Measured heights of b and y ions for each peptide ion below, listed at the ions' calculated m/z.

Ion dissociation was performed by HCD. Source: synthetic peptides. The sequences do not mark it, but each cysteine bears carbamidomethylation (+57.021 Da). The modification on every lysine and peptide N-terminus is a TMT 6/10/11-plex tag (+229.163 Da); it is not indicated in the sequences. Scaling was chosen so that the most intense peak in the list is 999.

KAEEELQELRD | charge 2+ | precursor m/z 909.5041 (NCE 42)
<peaks>
(290.146 190) "y2+"
(387.211 30) "y6++"
(403.230 779) "y3+"
(523.300 999) "b5++"
(579.842 340) "b6++"
(587.428 460) "b1+"
(643.871 370) "b7++"
(660.331 70) "y5+"
(708.393 180) "b8++"
(773.415 320) "y6+"
(842.985 30) "b10++"
(902.458 170) "y7+"
(916.550 200) "b4+"
(1031.500 120) "y8+"
(1045.593 340) "b5+"
(1158.677 110) "b6+"
(1160.543 30) "y9+"
(1231.580 120) "y10+"
(1286.736 80) "b7+"
(1415.778 30) "b8+"
</peaks>

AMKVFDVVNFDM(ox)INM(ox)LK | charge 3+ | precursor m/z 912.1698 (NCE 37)
<peaks>
(301.207 40) "b1+"
(376.276 220) "y1+"
(395.257 40) "b3++"
(432.248 30) "b2+"
(444.791 50) "b4++"
(489.360 120) "y2+"
(518.325 60) "b5++"
(575.838 999) "b6++"
(625.373 300) "b7++"
(636.395 30) "y3+"
(674.907 220) "b8++"
(731.928 240) "b9++"
(750.438 70) "y4+"
(789.506 30) "b3+"
(805.462 50) "b10++"
(862.976 260) "b11++"
(888.574 30) "b4+"
(936.494 30) "b12++"
(1035.643 10) "b5+"
(1150.669 80) "b6+"
(1249.738 40) "b7+"
(1348.806 20) "b8+"
(1462.849 10) "b9+"
</peaks>

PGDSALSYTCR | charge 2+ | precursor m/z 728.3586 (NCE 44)
<peaks>
(175.119 829) "y1+"
(335.150 260) "y2+"
(384.244 120) "b2+"
(400.192 100) "y6++"
(436.197 140) "y3+"
(499.271 999) "b3+"
(586.303 430) "b4+"
(599.261 110) "y4+"
(657.341 789) "b5+"
(686.293 140) "y5+"
(770.425 330) "b6+"
(799.377 80) "y6+"
(857.457 290) "b7+"
(870.414 80) "y7+"
(957.446 589) "y8+"
(1020.520 30) "b8+"
(1072.473 30) "y9+"
(1129.494 50) "y10+"
</peaks>

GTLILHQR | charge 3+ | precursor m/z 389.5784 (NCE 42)
<peaks>
(175.119 390) "y1+"
(220.622 130) "y3++"
(277.164 10) "y4++"
(287.192 210) "b1+"
(303.178 240) "y2+"
(388.239 999) "b2+"
(390.248 30) "y6++"
(440.236 290) "y3+"
(501.323 579) "b3+"
(553.320 210) "y4+"
(614.407 80) "b4+"
(666.405 30) "y5+"
</peaks>

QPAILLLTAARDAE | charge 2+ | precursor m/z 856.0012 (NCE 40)
<peaks>
(148.060 20) "y1+"
(358.229 999) "b1+"
(455.282 70) "b2+"
(490.226 40) "y4+"
(526.319 200) "b3+"
(561.263 50) "y5+"
(632.300 70) "y6+"
(639.403 260) "b4+"
(689.443 20) "b11++"
(733.348 100) "y7+"
(746.956 50) "b12++"
(752.487 270) "b5+"
(846.432 120) "y8+"
(865.571 160) "b6+"
(959.516 130) "y9+"
(978.655 50) "b7+"
(1072.600 150) "y10+"
(1185.684 50) "y11+"
(1256.721 50) "y12+"
(1353.774 519) "y13+"
</peaks>

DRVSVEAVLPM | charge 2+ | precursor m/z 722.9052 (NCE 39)
<peaks>
(150.058 30) "y1+"
(247.111 999) "y2+"
(345.197 70) "b1+"
(360.195 50) "y3+"
(458.258 450) "b6++"
(493.777 669) "b7++"
(501.298 40) "b2+"
(543.311 400) "b8++"
(599.853 80) "b9++"
(600.367 60) "b3+"
(786.467 30) "b5+"
(915.510 200) "b6+"
(986.547 320) "b7+"
(1085.615 230) "b8+"
(1198.699 110) "b9+"
</peaks>

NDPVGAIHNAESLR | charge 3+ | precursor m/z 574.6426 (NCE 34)
<peaks>
(175.119 180) "y1+"
(288.203 90) "y2+"
(344.213 20) "b1+"
(375.235 100) "y3+"
(413.712 739) "y7++"
(459.240 779) "b2+"
(470.254 110) "y8++"
(504.278 120) "y4+"
(505.773 50) "y9++"
(517.285 150) "b8++"
(534.283 110) "y10++"
(556.293 240) "b3+"
(574.307 849) "b9++"
(575.315 450) "y5+"
(583.817 20) "y11++"
(609.825 50) "b10++"
(632.344 250) "y12++"
(655.361 110) "b4+"
(674.346 50) "b11++"
(689.358 999) "y6+"
(712.383 480) "b5+"
(717.862 50) "b12++"
(783.420 919) "b6+"
(826.417 729) "y7+"
(896.504 519) "b7+"
(939.501 120) "y8+"
(1010.538 20) "y9+"
(1067.559 200) "y10+"
</peaks>

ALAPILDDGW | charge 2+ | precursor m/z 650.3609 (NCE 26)
<peaks>
(205.097 320) "y1+"
(262.119 360) "y2+"
(377.146 70) "y3+"
(414.291 50) "b2+"
(485.328 559) "b3+"
(492.173 50) "y4+"
(582.381 50) "b4+"
(605.257 80) "y5+"
(695.465 999) "b5+"
(808.549 420) "b6+"
(815.393 70) "y7+"
(923.576 320) "b7+"
(1038.603 390) "b8+"
(1095.625 579) "b9+"
</peaks>

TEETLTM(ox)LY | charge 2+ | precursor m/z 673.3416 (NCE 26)
<peaks>
(182.081 120) "y1+"
(295.165 290) "y2+"
(442.201 90) "y3+"
(543.248 60) "y4+"
(589.303 90) "b3+"
(690.351 240) "b4+"
(803.435 739) "b5+"
(904.482 410) "b6+"
(1051.518 999) "b7+"
(1164.602 80) "b8+"
</peaks>

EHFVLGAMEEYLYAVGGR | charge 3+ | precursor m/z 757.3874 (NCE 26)
<peaks>
(175.119 50) "y1+"
(232.140 50) "y2+"
(289.162 270) "y3+"
(322.174 270) "b3++"
(371.708 310) "b4++"
(388.230 200) "y4+"
(428.250 210) "b5++"
(456.761 589) "b6++"
(459.267 330) "y5+"
(492.279 759) "b7++"
(496.272 100) "b2+"
(557.799 130) "b8++"
(622.331 999) "y6+"
(643.340 120) "b3+"
(686.842 809) "b10++"
(735.415 350) "y7+"
(742.409 310) "b4+"
(768.374 539) "b11++"
(824.916 210) "b12++"
(855.493 150) "b5+"
(898.478 370) "y8+"
(906.447 60) "b13++"
(912.514 90) "b6+"
(941.966 90) "b14++"
(983.551 200) "b7+"
(991.500 40) "b15++"
(1027.521 320) "y9+"
(1114.592 90) "b8+"
(1156.563 330) "y10+"
(1287.604 140) "y11+"
(1358.641 40) "y12+"
(1372.677 40) "b10+"
(1415.662 130) "y13+"
(1528.746 70) "y14+"
</peaks>